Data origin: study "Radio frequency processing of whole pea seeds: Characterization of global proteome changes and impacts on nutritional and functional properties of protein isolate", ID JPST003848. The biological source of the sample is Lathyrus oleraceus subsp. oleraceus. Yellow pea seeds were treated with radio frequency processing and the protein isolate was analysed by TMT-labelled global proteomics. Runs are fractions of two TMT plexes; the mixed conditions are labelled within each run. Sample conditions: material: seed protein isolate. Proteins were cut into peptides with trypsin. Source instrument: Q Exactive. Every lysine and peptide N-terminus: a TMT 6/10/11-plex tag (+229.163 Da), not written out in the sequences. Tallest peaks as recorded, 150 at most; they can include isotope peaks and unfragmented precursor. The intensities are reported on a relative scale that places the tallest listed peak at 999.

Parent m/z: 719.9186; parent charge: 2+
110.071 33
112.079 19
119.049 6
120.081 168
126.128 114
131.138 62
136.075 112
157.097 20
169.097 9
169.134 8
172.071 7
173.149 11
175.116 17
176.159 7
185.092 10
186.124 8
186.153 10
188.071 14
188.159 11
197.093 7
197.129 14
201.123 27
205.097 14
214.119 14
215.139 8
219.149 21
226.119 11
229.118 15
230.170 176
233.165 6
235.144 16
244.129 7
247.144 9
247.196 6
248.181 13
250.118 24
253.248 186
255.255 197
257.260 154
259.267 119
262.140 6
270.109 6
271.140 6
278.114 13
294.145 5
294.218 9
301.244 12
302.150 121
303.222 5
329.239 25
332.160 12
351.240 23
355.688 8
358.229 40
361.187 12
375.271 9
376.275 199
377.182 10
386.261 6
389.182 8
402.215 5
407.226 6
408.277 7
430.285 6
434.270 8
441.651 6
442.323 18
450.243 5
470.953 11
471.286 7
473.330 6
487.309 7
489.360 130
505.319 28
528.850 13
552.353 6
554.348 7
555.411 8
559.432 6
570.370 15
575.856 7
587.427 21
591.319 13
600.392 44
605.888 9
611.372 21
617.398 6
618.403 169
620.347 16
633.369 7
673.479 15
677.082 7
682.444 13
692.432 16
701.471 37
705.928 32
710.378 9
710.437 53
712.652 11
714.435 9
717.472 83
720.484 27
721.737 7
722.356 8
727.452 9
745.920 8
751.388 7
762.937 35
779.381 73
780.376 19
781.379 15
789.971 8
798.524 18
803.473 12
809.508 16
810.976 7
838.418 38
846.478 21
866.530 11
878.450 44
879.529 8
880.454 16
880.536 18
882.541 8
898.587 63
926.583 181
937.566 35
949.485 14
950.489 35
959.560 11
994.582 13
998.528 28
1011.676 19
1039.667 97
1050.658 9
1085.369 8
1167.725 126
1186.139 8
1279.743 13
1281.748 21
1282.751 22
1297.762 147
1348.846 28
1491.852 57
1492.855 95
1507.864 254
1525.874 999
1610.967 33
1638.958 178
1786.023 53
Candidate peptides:
1. QPVGVVGAISPW | highly likely, 90%
Molecular formula: C65[13C]4H108N15[15N]O17
Bonds covered: 10 of 11
Source protein: Succinate-semialdehyde dehydrogenase (KIW84_010327, A0A9D4YJN2)
Peptide ends: one end was not made by the enzyme
Order not shown by the fragments: P2-V3
Marked peaks: 205.097 y1; 302.150 y2; 389.182 y3; 358.229 b1; 554.348 b3; 611.372 b4; 710.437 b5; 809.508 b6; 866.530 b7; 937.566 b8; 1050.658 b9; 692.432 b5-H2O; 682.444 a5; 230.170 tag ion; 126.128 tag reporter; 131.138 tag reporter